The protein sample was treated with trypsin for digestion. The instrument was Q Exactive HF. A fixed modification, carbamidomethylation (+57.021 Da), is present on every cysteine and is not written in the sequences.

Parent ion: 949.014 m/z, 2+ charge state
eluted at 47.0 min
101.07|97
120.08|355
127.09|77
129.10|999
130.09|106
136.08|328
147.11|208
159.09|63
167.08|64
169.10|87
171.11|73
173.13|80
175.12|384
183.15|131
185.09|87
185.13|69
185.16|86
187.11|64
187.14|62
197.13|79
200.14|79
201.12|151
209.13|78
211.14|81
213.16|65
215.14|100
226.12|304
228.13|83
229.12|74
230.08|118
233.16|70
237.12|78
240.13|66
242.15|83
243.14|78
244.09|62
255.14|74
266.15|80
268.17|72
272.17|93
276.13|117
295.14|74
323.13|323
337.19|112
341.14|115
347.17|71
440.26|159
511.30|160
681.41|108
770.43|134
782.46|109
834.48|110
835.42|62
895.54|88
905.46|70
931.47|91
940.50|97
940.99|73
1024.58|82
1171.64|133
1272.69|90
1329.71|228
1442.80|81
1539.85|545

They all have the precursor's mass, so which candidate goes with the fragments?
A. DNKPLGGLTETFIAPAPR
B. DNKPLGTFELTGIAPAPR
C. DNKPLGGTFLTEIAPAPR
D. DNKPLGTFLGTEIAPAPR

Best fit: B
Matched b and y ions per candidate: 11 for A, 16 for B, 11 for C and 13 for D.

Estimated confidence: 0.99
Fragment matches: 120.08 [Imm-F] | 175.12 [y1] | 230.08 [b2] | 240.13 [internal APA] | 242.15 [internal GIA] | 255.14 [y2-NH3] | 266.15 [internal PAP] | 268.17 [internal PLG] | 272.17 [y2] | 337.19 [internal APAP] | 341.14 [b3-NH3] | 440.26 [y4] | 511.30 [y5] | 681.41 [y7] | 770.43 [y15++] | 782.46 [y8] | 834.48 [y16++] | 895.54 [y9] | 940.50 [prec-NH3++] | 1024.58 [y10] | 1171.64 [y11] | 1272.69 [y12] | 1329.71 [y13] | 1442.80 [y14] | 1539.85 [y15]